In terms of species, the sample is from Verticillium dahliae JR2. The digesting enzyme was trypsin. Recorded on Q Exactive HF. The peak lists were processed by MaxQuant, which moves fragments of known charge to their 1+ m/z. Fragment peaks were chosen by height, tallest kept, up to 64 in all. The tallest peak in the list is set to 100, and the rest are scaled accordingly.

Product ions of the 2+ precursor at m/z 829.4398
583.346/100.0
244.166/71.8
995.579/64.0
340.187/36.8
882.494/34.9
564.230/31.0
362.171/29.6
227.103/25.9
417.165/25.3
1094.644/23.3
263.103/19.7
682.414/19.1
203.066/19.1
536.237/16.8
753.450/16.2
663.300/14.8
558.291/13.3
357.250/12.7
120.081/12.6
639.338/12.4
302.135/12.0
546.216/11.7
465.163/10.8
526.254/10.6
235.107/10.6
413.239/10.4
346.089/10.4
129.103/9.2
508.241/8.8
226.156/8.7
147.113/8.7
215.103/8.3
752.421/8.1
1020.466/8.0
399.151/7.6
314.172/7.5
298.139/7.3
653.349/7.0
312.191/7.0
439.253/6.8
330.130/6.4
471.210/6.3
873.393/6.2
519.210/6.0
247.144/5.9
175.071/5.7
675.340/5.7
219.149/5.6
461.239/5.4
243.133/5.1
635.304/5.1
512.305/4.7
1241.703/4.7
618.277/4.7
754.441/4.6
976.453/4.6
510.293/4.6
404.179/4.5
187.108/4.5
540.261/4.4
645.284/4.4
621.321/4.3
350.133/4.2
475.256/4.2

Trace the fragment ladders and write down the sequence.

The precursor's neutral mass is 1656.865 Da, given m/z 829.4398 and charge 2+.

The y ladder begins at 19.018 (water plus a proton) and is read from the C-terminus:
y1 147.113: +128.095 = K
y2 244.166: +97.053 = P
y3 357.250: +113.084 = L/I
y5 583.346: +226.096 = a gap (could be E + P, in either order)
y6 682.414: +99.068 = V
y7 753.450: +71.036 = A
y8 882.494: +129.044 = E
y9 995.579: +113.085 = L/I
y10 1094.644: +99.065 = V
y11 1241.703: +147.059 = F
Step from the last y ion to MH+: 416.17 = a gap, not read here

For the b series, read from the N-terminus and start from a proton (1.007):
b2 203.066: +202.059 = a gap (could be A + M, or D + S, in either order)
b3 302.135: +99.069 = V
b4 417.165: +115.030 = D
b5 564.230: +147.065 = F
b6 663.300: +99.070 = V

Partial sequence: [202.059]VDFVLEAV[226.096]LPK. Each L may be isoleucine.

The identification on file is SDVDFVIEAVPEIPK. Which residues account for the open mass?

SD weighs 202.059, for the gap of 202.059.
PE weighs 226.095, for the gap of 226.096.
Whole peptide: calculated 1656.861 Da, measured 1656.865.

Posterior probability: 99%
Ions assigned:
- y5, 583.346
- y2, 244.166
- y9, 995.579
- int PEI, 340.187
- y8, 882.494
- b5, 564.230
- int VDF, 362.171
- int PE, 227.103
- b4, 417.165
- y10, 1094.644
- int DF, 263.103
- y6, 682.414
- b2, 203.066
- a5, 536.237
- y7, 753.450
- b6, 663.300
- y3, 357.250
- Imm-F, 120.081
- b3, 302.135
- b5-18, 546.216
- int DF-28, 235.107
- int VIEA, 413.239
- y1-18, 129.103
- y2-18, 226.156
- y1, 147.113
- int DV, 215.103
- b4-18, 399.151
- int IEA, 314.172
- int VPEI, 439.253
- int DVD, 330.130
- int FV, 247.144
- a2, 175.071
- int FV-28, 219.149
- int VDFV, 461.239
- int IE, 243.133
- a6, 635.304
- y11, 1241.703
- int DV-28, 187.108
- b6-18, 645.284
- int DFVI, 475.256